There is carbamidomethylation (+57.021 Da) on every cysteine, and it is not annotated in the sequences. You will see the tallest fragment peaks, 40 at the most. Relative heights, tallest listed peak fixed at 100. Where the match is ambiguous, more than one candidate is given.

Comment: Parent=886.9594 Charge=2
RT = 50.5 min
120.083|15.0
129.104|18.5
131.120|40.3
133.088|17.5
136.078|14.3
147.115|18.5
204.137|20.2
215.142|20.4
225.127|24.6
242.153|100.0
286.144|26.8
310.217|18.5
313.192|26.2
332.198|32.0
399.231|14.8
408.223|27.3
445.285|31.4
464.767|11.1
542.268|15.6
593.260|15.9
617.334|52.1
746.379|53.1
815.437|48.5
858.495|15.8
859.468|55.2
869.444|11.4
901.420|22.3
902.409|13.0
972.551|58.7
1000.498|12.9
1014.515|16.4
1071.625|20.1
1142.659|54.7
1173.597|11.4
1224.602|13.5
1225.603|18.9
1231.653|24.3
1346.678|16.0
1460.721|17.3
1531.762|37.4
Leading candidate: LQANDCVLLEGDLGAGK
Assignment confidence: confident
Mods: only the fixed ones
Molecular formula: C74H125N21O27S
Intensity explained: 60%
Bond coverage: 13 of 16
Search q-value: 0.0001
From protein: tRNA threonylcarbamoyladenosine biosynthesis protein TsaE (tsaE, A0A1D2K4Q0)
Protein positions: 23-39
Observed mass: 1771.904 Da
Residues whose order the peaks leave open: L1-Q2, G11-D12, G14-A15
Assignments: y1-18 = 129.104, y1 = 147.115, y2 = 204.137, b2-17 = 225.127, b2 = 242.153, int(GDL) = 286.144, b3 = 313.192, y4 = 332.198, y5 = 445.285, b5 = 542.268, y7 = 617.334, y8 = 746.379, y9 = 859.468, y10 = 972.551, y11 = 1071.625, y12 = 1231.653, y13 = 1346.678, y14 = 1460.721, y15 = 1531.762

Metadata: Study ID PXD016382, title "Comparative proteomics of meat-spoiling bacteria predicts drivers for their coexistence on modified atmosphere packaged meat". Sample details: material: bacterial cells; medium: meat simulation medium; time: exponential growth phase. Peptides were produced with trypsin as the protease. Instrument = Q Exactive HF-X; fragmentation = HCD.